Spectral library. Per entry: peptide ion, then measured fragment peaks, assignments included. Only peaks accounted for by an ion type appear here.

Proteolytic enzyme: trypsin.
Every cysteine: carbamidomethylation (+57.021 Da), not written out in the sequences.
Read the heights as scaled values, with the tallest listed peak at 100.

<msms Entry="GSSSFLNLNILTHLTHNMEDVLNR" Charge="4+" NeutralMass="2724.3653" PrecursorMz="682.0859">
<peak_mz>228.1323 341.2169 501.3040 579.3048 616.3310 678.3443 745.3736 803.0835 876.4264 903.4573 960.4977 990.4507 1017.0309 1065.5533 1127.5187 1228.5677 1341.6277 1478.7057 1579.7393 1692.8169 2147.0876 2260.1816 2494.2397 2581.3389</peak_mz>
<height>31.9 18.5 53.2 33.4 29.9 21.0 42.4 31.5 31.5 29.0 49.7 31.5 19.4 18.5 49.4 100.0 24.8 43.9 59.5 70.4 63.1 89.3 33.5 45.5</height>
<ion>"internal-LN" "internal-LNL" "y4" "b16 3+" "y5" "y17 3+" "y6" "y20 3+" "y7" "y15 2+" "y16 2+" "y8" "y17 2+" "y18-NH3 2+" "y9" "y10" "y11" "y12" "y13" "y14" "y18" "y19" "y21" "y22"</ion>
</msms>
Posterior probability: 99%

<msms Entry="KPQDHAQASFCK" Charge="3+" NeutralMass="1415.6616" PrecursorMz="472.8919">
<peak_mz>129.1021 133.0430 147.1103 209.1042 226.1176 307.1414 341.1439 454.2043 466.8886 467.2146 469.2380 478.2057 541.2457 555.7808 596.2745 606.2939 612.2838 677.2968 677.3328 722.3293 723.3204 740.3379 805.4000 811.3809 876.4355 948.4431 963.4553 1174.4789 1270.5549 1288.5624</peak_mz>
<height>54.2 11.8 18.4 12.3 22.1 52.0 19.8 28.4 10.3 29.8 19.6 19.6 39.4 9.8 10.5 21.8 77.6 17.7 22.3 17.7 35.9 37.8 29.8 28.7 10.4 19.6 14.3 16.7 42.0 100.0</height>
<ion>"y1-H2O" "imm(C(cam))" "y1" "internal-HA" "b4-H2O 2+" "y2" "internal-PQD" "y3" "prec-H2O 3+" "prec-NH3 3+" "b4" "internal-PQDH" "y4" "b10 2+" "y10 2+" "b5" "y5" "internal-PQDHAQ" "b6" "y6-H2O" "y6-NH3" "y6" "b7" "y7" "b8" "y8" "b9" "y10-NH3" "b11" "y11"</ion>
</msms>
Posterior probability: 99%